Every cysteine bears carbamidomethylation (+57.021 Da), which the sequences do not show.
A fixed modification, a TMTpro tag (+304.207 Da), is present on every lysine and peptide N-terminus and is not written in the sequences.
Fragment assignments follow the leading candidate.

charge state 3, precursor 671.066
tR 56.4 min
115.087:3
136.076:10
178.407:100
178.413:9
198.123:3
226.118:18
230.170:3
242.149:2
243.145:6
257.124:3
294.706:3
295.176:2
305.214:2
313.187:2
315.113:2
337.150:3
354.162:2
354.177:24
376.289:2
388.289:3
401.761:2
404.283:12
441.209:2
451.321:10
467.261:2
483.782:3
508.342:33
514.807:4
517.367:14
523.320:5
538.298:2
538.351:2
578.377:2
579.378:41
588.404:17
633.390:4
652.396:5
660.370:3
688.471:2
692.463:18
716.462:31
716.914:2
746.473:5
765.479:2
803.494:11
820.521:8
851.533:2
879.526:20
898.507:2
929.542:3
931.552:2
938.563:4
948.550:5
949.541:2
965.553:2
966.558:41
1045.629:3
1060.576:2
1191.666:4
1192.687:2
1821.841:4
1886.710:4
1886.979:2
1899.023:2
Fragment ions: y1 451.32 | y2 508.34 | y3 579.38 | y4 692.46 | y5 820.52 | y7 1045.63 | y7^2 523.32 | b1 404.28 | b2 517.37 | b3 588.40 | b4 716.46 | b5 879.53 | b6 966.56 | b8 1191.67 | y5-NH3 803.49 | y6-NH3 931.55 | y7-NH3^2 514.81 | b6-H2O 948.55 | a1 376.29 | a4 688.47 | a5 851.53 | a6 938.56 | internal-PQ-CO 198.12 | internal-PQ 226.12 | internal-QL 242.15 | internal-QQ 257.12 | internal-LAQ 313.19 | internal-PQQ 354.18 | internal-SPQQ 441.21 | internal-PQQL 467.26 | internal-PQQLA 538.30 | Y immonium 136.08 | tag ion 305.21
Best candidate: VLAQYSPQQLAGK
Conf.: confident
Molecular formula: C79[13C]14H153N19[15N]4O25 | Theoretical neutral mass: 2010.1759 Da | Intensity explained: 66% | Bonds covered: 11 of 12 | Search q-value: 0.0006 | Protein: Hydroxymethylglutaryl-CoA synthase, cytoplasmic (HMGCS1, Q01581) | Residues: 356-368 | Taxon: Homo sapiens | Measured neutral mass: 2010.176 Da

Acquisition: Sample origin: Homo sapiens. Recorded for this sample: strain: HCT116; material: cell lysate; extract: soluble fraction after 48-58 °C heat gradient; multiplexed treatments: water control, O-acetyl-ADP-ribose, ADP-ribose, nicotinamide, NAD, AMP (1 mM each). Digestion: trypsin. Spectra were acquired by HCD fragmentation; the instrument was Orbitrap Fusion Lumos.